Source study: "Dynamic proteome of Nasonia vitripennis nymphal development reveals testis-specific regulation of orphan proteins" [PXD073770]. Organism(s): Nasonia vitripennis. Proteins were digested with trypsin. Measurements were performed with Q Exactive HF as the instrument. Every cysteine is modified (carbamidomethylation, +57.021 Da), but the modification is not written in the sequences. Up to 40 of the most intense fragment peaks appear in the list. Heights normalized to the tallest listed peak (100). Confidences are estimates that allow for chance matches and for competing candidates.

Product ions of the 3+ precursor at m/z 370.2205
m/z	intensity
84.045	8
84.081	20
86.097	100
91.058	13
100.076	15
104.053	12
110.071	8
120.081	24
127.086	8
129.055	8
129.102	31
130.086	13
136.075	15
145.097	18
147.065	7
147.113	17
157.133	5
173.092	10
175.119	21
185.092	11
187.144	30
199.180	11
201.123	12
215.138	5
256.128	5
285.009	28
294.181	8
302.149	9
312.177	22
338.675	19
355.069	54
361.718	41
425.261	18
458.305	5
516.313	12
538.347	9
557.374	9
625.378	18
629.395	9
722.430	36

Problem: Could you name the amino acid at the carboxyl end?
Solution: R (arginine).

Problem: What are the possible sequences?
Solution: ATTLPSILHR, probability 99%

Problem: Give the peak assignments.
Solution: 86.097 -> immonium L/I | 110.071 -> immonium H | 145.097 -> a_2 | 173.092 -> b_2 | 175.119 -> y_1 | 185.092 -> int(PS) | 187.144 -> int(TL-CO) | 201.123 -> int(SI) | 215.138 -> int(TL) | 256.128 -> b_3-H2O | 312.177 -> y_2 | 361.718 -> y_6^2 | 425.261 -> y_3 | 538.347 -> y_4 | 625.378 -> y_5 | 722.430 -> y_6